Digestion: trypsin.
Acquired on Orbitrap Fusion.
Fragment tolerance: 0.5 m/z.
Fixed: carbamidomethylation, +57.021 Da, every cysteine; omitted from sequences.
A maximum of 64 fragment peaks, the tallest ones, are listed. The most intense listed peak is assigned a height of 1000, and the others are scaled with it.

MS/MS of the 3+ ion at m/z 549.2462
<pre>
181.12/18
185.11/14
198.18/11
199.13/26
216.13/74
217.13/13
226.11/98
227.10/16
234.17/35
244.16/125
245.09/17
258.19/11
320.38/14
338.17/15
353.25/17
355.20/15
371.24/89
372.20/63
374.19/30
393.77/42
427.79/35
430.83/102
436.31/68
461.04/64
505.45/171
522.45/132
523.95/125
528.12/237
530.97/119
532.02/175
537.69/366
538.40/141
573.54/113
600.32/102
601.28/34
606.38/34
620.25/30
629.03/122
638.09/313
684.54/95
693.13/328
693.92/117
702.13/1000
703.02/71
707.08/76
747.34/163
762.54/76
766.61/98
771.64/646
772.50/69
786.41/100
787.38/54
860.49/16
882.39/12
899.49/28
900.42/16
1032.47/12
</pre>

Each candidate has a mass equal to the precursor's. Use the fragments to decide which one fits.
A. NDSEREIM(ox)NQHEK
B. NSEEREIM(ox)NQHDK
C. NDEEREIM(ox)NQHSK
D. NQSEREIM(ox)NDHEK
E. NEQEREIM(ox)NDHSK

Result: E, NEQEREIM(ox)NDHSK. Tally of matched b and y ions: 3 for A, 2 for B, 5 for C, 4 for D and 18 for E.

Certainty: firm
Annotated peaks:
| m/z | ion |
|---|---|
| 226.11 | b2-H2O+ |
| 234.17 | y2+ |
| 244.16 | b2+ |
| 371.24 | y3+ |
| 372.20 | b3+ |
| 374.19 | y6++ |
| 393.77 | b6++ |
| 430.83 | y7++ |
| 523.95 | b8++ |
| 573.54 | y9++ |
| 600.32 | y5+ |
| 601.28 | y5+ isotope |
| 638.09 | y10++ |
| 702.13 | y11++ |
| 707.08 | b11++ |
| 747.34 | y6+ |
| 766.61 | y12++ |
| 786.41 | b6+ |
| 787.38 | b6+ isotope |
| 860.49 | y7+ |
| 899.49 | b7+ |
| 900.42 | b7+ isotope |